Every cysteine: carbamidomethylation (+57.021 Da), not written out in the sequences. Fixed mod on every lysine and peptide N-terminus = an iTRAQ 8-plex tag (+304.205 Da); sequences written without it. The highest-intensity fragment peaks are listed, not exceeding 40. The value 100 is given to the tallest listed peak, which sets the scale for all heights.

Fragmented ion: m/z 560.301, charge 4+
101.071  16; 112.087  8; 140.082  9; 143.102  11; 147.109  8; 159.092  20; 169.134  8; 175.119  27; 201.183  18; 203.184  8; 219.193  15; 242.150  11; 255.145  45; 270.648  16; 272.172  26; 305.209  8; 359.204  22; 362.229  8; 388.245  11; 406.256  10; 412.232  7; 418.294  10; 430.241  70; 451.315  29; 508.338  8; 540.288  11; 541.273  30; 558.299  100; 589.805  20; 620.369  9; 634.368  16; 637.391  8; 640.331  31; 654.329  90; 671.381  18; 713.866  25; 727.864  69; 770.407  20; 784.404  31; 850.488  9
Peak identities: {"175.12": "y1", "272.17": "y2", "359.20": "y3", "430.24": "y4", "558.30": "y5", "671.38": "y6", "406.26": "b1", "634.37": "b3", "589.81": "b7^2", "654.33": "b8^2", "727.86": "b9^2", "784.40": "b10^2", "255.15": "y2-NH3", "412.23": "y4-H2O", "540.29": "y5-H2O", "541.27": "y5-NH3", "270.65": "y5-H2O^2", "242.15": "int IQ", "101.07": "immonium Q", "112.09": "immonium R-NH3", "159.09": "immonium W", "305.21": "cleaved tag"}
Peptide matches: {"TLDSWRDEFLIQASPR": "99%"}
Modified residues: only the fixed ones
Formula: C93[13C]7H156N27[15N]O30
Calculated monoisotopic mass: 2237.1747 Da
Share of listed intensity explained: 73%
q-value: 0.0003
Protein: RAB7 (RAB7, A0A2H5AC62)
Location: 98-113
Protein's organism: Ctenopharyngodon idella
Neutral mass: 2237.175 Da
Order taken from the database: L2-D3, S4-D7

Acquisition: Enzymatic digestion was performed using trypsin. Recorded on Q Exactive.